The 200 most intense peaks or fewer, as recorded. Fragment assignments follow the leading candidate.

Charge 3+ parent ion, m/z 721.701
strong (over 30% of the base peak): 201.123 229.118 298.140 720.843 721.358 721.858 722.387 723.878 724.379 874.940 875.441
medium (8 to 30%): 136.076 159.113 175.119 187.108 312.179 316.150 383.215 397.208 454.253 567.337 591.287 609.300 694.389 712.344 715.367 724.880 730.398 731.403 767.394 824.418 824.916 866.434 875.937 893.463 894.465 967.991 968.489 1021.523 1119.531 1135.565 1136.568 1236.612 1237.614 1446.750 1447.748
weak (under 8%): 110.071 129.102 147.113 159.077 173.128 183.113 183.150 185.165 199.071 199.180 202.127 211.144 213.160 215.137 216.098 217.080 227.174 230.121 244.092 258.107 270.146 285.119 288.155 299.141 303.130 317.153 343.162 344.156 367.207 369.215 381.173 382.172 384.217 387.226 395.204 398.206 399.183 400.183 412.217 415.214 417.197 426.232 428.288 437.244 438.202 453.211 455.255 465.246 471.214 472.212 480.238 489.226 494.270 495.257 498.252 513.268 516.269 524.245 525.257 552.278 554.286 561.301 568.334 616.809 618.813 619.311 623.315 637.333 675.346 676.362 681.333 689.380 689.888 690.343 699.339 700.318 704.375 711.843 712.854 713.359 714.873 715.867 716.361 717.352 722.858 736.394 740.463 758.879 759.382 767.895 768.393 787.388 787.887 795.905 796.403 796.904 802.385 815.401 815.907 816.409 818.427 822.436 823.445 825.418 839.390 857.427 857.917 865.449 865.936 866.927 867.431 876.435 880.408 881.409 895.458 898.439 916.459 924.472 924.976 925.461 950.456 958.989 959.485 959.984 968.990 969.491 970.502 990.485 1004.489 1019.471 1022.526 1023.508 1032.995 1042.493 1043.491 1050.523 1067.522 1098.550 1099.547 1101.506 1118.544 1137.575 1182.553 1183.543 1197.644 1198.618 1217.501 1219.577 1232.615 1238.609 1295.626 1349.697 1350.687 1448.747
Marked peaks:
y1 +R	175.119
y2 +H	312.179
y3 +A	383.215
y4 +A	454.253
y5 +L	567.337
y6 +Y	730.398
y7 +Y	893.463
y8 +Q	1021.523
y9 +N	1135.565
y10 +T	1236.612
y10^2	618.813
y11 +L	1349.697
y11^2	675.346
y12 +P	1446.750
y12^2	723.878
y13^2 +S	767.394
y14^2 +G	795.905
y15^2 +G	824.418
y16^2 +T	874.940
y17^2 +V	924.472
y18^2 +S	967.991
b2 +VE	229.118
b3 +S	316.150
b5 +VT	516.269
y8-NH3	1004.489
y9-NH3	1118.544
y10-NH3	1219.577
y12-H2O^2	714.873
y12-NH3^2	715.367
y13-NH3^2	758.879
y14-NH3^2	787.388
y15-NH3^2	815.907
y16-H2O^2	865.936
y16-NH3^2	866.434
y18-H2O^2	958.989
y18-NH3^2	959.485
y19-H2O^2	1023.508
b3-H2O	298.140
b4-H2O	397.208
b5-H2O	498.252
a2	201.123
a3	288.155
TG internal	159.077
SV-CO internal	159.113
PL-CO internal	183.150
SV internal	187.108
ES-H2O internal	199.071
PL internal	211.144
TN internal	216.098
ES internal	217.080
TGGS internal	303.130
TNQ internal	344.156
ESVT internal	417.197
PLTN internal	426.232
PLTNQY internal	717.352
Imm-H	110.071
Imm-Y	136.076
a2 iso1	202.127
b2 iso1	230.121
b3-H2O iso1	299.141
b3 iso1	317.153
y3 iso1	384.217
y4 iso1	455.255
y10^2 iso1	619.311
y12-NH3^2 iso1	715.867
y12^2 iso1	724.379
y12^2 iso2	724.880
y6 iso1	731.403
y13-NH3^2 iso1	759.382
y13^2 iso1	767.895
y13^2 iso2	768.393
y14-NH3^2 iso1	787.887
y14^2 iso1	796.403
y14^2 iso2	796.904
y15-NH3^2 iso1	816.409
y15^2 iso1	824.916
y15^2 iso2	825.418
y16^2 iso1	875.441
y16^2 iso2	875.937
y16^2 iso3	876.435
y7 iso1	894.465
y17^2 iso1	924.976
y18-NH3^2 iso1	959.984
y18^2 iso1	968.489
y18^2 iso2	968.990
y18^2 iso3	969.491
y8 iso1	1022.526
y9 iso1	1136.568
y9 iso2	1137.575
y10 iso1	1237.614
y10 iso2	1238.609
y12 iso1	1447.748
y12 iso2	1448.747
Call: VESVTGGSPLTNQYYLAAHR
Est. probability: 0.99
Formula: C95H147N27O31
Monoisotopic mass: 2162.0756 Da
Matched intensity: 60%
Bonds covered: 18 of 19
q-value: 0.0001
Source protein: All-trans-retinol 13,14-reductase (Retsat, Q8VHE9)
Species: Rattus norvegicus
Precursor neutral mass: 2162.081 Da

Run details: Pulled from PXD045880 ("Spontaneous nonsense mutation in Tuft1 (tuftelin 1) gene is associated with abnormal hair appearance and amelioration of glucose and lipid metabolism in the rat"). Species sampled: Rattus norvegicus. The study asks how a spontaneous nonsense mutation in the Tuft1 gene, found in the BXH6 recombinant inbred rat strain, affects glucose and lipid metabolism. Liver proteomes of four wild-type and four Tuft1 mutant BXH6 rats were compared by label-free DDA proteomics. Sample details: strain: BXH6 recombinant inbred; material: liver; genotype: Tuft1 nonsense mutant. Proteins were proteolysed with trypsin. The measurements used Orbitrap Exploris 480 as the mass spectrometer and HCD for fragmentation.